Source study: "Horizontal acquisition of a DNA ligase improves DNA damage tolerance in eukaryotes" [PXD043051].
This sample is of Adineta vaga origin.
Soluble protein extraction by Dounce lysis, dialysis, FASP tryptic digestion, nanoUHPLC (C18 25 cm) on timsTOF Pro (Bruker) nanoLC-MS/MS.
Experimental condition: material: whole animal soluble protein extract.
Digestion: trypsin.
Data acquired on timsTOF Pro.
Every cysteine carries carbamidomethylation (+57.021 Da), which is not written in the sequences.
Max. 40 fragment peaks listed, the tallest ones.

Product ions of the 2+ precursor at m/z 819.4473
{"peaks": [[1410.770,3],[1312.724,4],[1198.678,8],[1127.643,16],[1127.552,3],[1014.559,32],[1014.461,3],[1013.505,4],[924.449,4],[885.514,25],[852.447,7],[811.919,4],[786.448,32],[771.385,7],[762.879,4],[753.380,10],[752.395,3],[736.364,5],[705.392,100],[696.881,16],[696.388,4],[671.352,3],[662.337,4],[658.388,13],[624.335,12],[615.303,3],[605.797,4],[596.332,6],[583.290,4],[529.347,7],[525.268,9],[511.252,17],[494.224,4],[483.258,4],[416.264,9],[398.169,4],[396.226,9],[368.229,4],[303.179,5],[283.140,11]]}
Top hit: DLPNALEVQELIQR
How sure: 99%
Chemical formula: C71H120N20O24
Calculated monoisotopic mass: 1636.8784 Da
Mass error: +1.0 ppm
Bond coverage: 11 of 13
Observed mass: 1636.880 Da
Order not shown by the fragments: D1-L2, Q13-R14
Labelled peaks:
internal-PNA 283.140
y2 303.179
internal-LPNA 396.226
y3 416.264
a5 483.258
b5-NH3 494.224
b5 511.252
internal-PNALE 525.268
y4 529.347
b6 624.335
y5 658.388
y12-H2O^2 696.388
y12-NH3^2 696.881
y12^2 705.392
b7 753.380
y6 786.448
b8 852.447
y7 885.514
y8 1014.559
y9 1127.643
y10 1198.678
y11 1312.724